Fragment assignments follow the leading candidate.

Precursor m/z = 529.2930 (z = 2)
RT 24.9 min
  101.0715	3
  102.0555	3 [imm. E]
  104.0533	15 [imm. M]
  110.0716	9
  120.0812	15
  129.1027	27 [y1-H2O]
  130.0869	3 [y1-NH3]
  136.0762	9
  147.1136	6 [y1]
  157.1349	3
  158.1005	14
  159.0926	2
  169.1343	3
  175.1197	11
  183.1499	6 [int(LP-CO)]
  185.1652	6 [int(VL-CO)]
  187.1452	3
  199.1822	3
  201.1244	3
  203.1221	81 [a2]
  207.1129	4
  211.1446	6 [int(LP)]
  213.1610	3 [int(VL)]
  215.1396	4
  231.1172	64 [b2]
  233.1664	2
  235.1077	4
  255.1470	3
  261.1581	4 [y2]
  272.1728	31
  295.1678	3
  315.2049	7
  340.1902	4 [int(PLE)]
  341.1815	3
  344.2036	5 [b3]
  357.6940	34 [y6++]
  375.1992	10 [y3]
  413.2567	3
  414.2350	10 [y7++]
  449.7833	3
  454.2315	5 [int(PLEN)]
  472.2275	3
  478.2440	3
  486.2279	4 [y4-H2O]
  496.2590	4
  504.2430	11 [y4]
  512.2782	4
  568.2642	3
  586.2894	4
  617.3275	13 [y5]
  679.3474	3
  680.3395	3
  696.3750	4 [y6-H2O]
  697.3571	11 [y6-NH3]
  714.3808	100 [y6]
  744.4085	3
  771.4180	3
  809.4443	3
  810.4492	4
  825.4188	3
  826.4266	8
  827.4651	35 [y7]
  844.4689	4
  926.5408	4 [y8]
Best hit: MVLPLENNK, very strong, 99%
PTMs: none
Theoretical neutral mass: 1056.5638 Da
Cleavages seen: 8 of 8
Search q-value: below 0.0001
Protein match: GH3 auxin-responsive promoter (MMP0458, Q6M015)
Protein's organism: Methanococcus maripaludis
Neutral mass: 1056.571 Da
Residues the ladder does not order: none

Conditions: Species in the dataset: Nitratidesulfovibrio vulgaris str. Hildenborough and Methanococcus maripaludis S2. The proteins were cleaved with trypsin. How were the spectra acquired? On Orbitrap Exploris 480, using HCD.